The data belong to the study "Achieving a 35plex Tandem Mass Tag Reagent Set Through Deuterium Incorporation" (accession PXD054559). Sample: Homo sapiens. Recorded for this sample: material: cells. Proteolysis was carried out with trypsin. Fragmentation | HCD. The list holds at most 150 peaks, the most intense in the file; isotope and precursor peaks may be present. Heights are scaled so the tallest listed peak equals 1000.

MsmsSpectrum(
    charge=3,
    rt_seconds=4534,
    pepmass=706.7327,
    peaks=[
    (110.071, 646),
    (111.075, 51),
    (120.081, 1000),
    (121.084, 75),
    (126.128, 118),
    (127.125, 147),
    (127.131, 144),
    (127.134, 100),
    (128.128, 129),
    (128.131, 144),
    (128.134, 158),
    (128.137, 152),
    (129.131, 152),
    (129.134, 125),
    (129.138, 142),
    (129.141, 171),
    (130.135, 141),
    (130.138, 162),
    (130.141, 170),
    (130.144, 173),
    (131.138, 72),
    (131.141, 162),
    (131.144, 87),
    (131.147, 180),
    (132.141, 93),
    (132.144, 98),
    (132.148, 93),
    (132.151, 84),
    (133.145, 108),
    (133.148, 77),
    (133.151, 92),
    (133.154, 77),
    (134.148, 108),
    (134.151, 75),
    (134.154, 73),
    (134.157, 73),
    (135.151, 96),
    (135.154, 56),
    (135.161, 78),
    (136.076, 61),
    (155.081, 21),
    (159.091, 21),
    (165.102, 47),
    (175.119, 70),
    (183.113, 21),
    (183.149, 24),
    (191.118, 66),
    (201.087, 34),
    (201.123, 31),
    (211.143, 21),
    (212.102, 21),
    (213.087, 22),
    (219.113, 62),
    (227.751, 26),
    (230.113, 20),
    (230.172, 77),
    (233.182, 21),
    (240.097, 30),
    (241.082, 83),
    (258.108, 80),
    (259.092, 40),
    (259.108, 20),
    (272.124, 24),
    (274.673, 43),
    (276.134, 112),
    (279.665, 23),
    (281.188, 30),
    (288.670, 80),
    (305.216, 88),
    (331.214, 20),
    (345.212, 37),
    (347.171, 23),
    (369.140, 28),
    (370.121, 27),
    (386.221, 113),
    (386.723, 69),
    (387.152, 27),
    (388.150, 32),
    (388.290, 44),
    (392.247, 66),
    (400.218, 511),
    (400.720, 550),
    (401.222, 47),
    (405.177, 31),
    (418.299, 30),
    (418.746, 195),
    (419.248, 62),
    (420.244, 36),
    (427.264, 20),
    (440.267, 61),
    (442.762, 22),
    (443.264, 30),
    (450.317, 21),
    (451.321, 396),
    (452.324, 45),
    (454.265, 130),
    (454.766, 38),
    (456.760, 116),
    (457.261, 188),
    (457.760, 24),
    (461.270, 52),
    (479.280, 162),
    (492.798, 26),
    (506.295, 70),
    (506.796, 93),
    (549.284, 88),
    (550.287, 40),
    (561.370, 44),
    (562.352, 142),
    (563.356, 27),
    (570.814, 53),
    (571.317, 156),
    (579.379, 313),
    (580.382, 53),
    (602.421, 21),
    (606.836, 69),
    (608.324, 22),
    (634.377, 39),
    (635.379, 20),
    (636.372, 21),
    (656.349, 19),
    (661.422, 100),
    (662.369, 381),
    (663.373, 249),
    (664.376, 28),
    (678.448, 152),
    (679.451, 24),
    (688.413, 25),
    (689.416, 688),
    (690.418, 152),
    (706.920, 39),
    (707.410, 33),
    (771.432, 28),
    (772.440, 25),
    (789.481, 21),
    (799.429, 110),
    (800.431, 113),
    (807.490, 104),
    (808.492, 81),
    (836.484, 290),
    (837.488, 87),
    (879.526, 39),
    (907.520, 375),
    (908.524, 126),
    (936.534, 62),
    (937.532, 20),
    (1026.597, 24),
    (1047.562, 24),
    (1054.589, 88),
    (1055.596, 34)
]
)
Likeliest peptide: [+304.2071]-SSPIFAFQEEVQK[+304.2071], near certain
Formula: C85[13C]14H154N18[15N]4O28
Error: +5.1 ppm
Share of listed intensity explained: 64%
Bond coverage: 11 of 12
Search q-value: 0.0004
From protein: Lysosomal proton-coupled steroid conjugate and bile acid symporter SLC46A3 (SLC46A3, Q7Z3Q1)
Species: Homo sapiens
Measured neutral mass: 2117.176 Da
Stretches of unproven order: P3-I4
Matched peaks:
mz,ion
120.08,imm(F)
121.08,imm(F) 13C
126.13,reporter
127.13,reporter
127.13,reporter
127.13,reporter
128.13,reporter
128.13,reporter
128.13,reporter
128.14,reporter
129.13,reporter
129.13,reporter
129.14,reporter
129.14,reporter
130.14,reporter
130.14,reporter
130.14,reporter
130.14,reporter
131.14,reporter
131.14,reporter
131.14,reporter
131.15,reporter
132.14,reporter
132.14,reporter
132.15,reporter
132.15,reporter
133.15,reporter
133.15,reporter
133.15,reporter
133.15,reporter
134.15,reporter
134.15,reporter
134.15,reporter
134.16,reporter
135.15,reporter
135.15,reporter
135.16,reporter
183.15,int(PI-CO)
191.12,int(FA-CO)
211.14,int(PI)
219.11,int(FA)
230.11,int(QE-CO)
240.10,int(QE-H2O)
241.08,int(EE-H2O)
258.11,int(QE)
259.09,int(EE)
259.11,int(QE) 13C
276.13,int(FQ)
305.22,intact tag
331.21,y3-NH3++
347.17,int(AFQ)
369.14,int(QEE-H2O)
387.15,int(QEE)
392.25,b1
405.18,int(FQE)
451.32,y1
452.32,y1 13C
461.27,b2-H2O
479.28,b2
561.37,y2-H2O
562.35,y2-NH3
563.36,y2-NH3 13C
579.38,y2
580.38,y2 13C
661.42,y3-NH3
678.45,y3
679.45,y3 13C
689.42,b4
690.42,b4 13C
789.48,y4-H2O
807.49,y4
808.49,a5
836.48,b5
837.49,b5 13C
879.53,a6
907.52,b6
908.52,b6 13C
936.53,y5
937.53,y5 13C
1026.60,a7
1047.56,y6-NH3
1054.59,b7
1055.60,b7 13C